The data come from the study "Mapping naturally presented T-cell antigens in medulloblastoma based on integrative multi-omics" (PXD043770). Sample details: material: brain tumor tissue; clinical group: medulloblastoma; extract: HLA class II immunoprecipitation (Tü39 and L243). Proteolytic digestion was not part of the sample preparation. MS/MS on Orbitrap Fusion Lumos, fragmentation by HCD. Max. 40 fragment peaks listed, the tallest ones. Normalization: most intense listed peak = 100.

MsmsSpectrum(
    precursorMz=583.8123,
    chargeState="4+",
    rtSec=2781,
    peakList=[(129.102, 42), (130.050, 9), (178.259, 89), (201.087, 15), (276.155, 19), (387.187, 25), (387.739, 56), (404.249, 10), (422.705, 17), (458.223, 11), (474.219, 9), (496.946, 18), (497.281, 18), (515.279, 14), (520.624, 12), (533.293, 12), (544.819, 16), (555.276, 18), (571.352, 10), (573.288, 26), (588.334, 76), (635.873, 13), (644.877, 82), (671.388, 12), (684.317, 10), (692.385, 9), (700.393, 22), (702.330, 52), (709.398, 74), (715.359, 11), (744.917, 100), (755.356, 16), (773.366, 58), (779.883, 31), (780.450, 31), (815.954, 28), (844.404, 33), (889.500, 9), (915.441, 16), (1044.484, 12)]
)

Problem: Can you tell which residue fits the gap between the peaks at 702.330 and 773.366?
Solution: That is a gap of 71.036, so it matches alanine (A) (residue mass 71.037).

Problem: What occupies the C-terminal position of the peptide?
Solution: The residue is glutamate (E).

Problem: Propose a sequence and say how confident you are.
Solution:
1. [Acetyl]-SEKSVEAAAELSAKDLKEKKE (prob. 99%)

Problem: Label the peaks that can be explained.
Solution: 744.917 (y13^2+); 644.877 (y11^2+); 588.334 (y10^2+); 709.398 (y12^2+); 773.366 (b7); 387.739 (y6^2+); 702.330 (b6); 844.404 (b8); 779.883 (b15^2+); 815.954 (y15^2+); 573.288 (b5); 387.187 (b3); 700.393 (y12-H2O^2+); 276.155 (y2); 555.276 (b5-H2O); 497.281 (y13^3+ isotope); 496.946 (y13^3+); 422.705 (b8^2+); 755.356 (b7-H2O); 544.819 (y9^2+); 915.441 (b9); 201.087 (internal EA); 515.279 (y4-H2O); 635.873 (y11-H2O^2+); 1044.484 (b10); 520.624 (y14^3+); 533.293 (y4); 458.223 (b9^2+); 684.317 (b6-H2O); 404.249 (y3); 889.500 (y7); 474.219 (b4); 130.050 (b1)